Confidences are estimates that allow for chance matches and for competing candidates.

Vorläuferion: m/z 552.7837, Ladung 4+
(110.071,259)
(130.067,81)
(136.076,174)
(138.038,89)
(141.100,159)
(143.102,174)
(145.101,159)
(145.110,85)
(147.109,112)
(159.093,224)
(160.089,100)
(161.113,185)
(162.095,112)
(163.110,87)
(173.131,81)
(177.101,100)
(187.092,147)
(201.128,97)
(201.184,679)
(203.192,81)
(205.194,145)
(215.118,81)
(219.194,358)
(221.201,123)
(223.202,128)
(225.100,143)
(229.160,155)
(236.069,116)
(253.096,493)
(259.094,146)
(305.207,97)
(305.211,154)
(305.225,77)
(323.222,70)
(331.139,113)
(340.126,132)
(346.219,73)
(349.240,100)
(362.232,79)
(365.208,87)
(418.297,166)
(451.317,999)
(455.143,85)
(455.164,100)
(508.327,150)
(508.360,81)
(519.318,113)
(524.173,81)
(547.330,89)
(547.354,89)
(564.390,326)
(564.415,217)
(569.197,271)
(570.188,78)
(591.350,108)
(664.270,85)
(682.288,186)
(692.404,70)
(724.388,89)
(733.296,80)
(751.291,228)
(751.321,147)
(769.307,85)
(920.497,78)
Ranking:
- DHSDNLSLAGDGFDTVIK[+304.2054] - 85%
Modified residues: an iTRAQ 8-plex tag on K18
Molecular formula: C88[13C]7H150N25[15N]O34
Monoisotopic mass: 2207.1013 Da
Precursor error: +2.0 ppm
Intensity explained: 30%
Observed mass: 2207.106 Da
Residues whose order the peaks leave open: D1-H2, D4-N5, L8-I17
Marked peaks: 110.071 [immonium H], 225.100 [a2], 253.096 [b2], 305.211 [whole tag], 340.126 [b3], 451.317 [y1], 569.197 [b5], 664.270 [b6-H2O], 682.288 [b6], 751.291 [b7-H2O], 769.307 [b7]

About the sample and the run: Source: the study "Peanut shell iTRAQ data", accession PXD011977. Sample species: Arachis hypogaea. Sample conditions: run type: fraction series; material: shell; extract: high-pH reversed-phase peptide fraction; itraq channels: mixed treatment conditions. Proteins were subjected to digestion with trypsin. Which instrument? TripleTOF 5600.